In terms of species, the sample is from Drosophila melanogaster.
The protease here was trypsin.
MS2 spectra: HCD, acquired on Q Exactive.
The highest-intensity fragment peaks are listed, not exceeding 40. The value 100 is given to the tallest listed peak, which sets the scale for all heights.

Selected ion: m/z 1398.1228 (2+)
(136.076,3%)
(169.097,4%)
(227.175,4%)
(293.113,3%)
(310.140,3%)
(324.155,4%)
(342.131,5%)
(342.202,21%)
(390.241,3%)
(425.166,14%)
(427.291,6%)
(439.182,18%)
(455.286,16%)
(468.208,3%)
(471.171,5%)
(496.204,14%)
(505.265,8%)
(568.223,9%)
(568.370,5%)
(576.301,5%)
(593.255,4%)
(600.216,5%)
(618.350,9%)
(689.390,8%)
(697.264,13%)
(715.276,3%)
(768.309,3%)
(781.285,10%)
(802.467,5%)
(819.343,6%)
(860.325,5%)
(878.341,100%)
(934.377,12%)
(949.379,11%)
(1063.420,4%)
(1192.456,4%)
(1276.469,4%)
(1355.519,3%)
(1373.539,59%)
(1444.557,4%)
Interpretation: ILDILYATEDGFAPPDDAPPEDEEY
Confidence in the match: probable, 90%
PTMs: none | Molecular formula: C126H179N25O47 | Theoretical neutral mass: 2794.2385 Da | Share of listed intensity explained: 86% | Backbone bonds with an ion: 11 of 24 | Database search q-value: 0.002
What each peak is: 136.076 = Y immonium, 169.097 = int. AP, 227.175 = b2, 293.113 = y2-H2O, 310.140 = int. PPD, 324.155 = int. PPE, 342.131 = int. PED, 342.202 = b3, 390.241 = int. ILY, 425.166 = int. PPDD, 427.291 = a4, 439.182 = int. PPED, 455.286 = b4, 471.171 = int. PEDE, 496.204 = int. PPDDA, 505.265 = int. DILY, 568.223 = int. PPEDE, 568.370 = b5, 593.255 = int. PPDDAP, 600.216 = int. PEDEE, 697.264 = int. PPEDEE, 781.285 = y6, 802.467 = b7, 860.325 = y7-H2O, 878.341 = y7, 949.379 = y8, 1276.469 = y11, 1355.519 = y12-H2O, 1373.539 = y12, 1444.557 = y13